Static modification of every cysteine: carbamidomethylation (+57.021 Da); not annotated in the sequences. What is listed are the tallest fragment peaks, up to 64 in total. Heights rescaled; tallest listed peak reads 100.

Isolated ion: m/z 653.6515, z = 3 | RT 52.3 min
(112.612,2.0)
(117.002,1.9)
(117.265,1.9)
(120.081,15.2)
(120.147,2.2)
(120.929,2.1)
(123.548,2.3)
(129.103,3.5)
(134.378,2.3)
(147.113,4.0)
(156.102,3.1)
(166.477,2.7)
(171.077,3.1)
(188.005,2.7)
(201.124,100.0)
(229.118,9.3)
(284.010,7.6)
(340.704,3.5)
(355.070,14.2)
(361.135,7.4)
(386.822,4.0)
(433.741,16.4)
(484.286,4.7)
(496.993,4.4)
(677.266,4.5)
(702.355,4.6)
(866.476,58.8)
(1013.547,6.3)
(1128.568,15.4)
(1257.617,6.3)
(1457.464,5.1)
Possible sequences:
1) N(deam)ISTGDLEDFPGLDSLHK, probability 90%
Chemical formula: C85H131N21O32 | Calculated monoisotopic mass: 1957.9269 Da | Intensity explained: 77% | Bonds covered: 7 of 17 | From protein: Apoptosis-inducing factor 3 (AIFM3, Q96NN9) | Position in protein: 136-153 | Species: Homo sapiens | Measured neutral mass: 1957.933 Da
Ion assignments: 120.081 Imm-F, 129.103 y1-H2O+, 147.113 y1+, 201.124 a2+, 229.118 b2+, 361.135 internal STGD, 433.741 y8++, 484.286 y4+, 866.476 y8+, 1013.547 y9+, 1128.568 y10+, 1257.617 y11+

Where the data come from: Taxonomy: Homo sapiens. These are HCD spectra.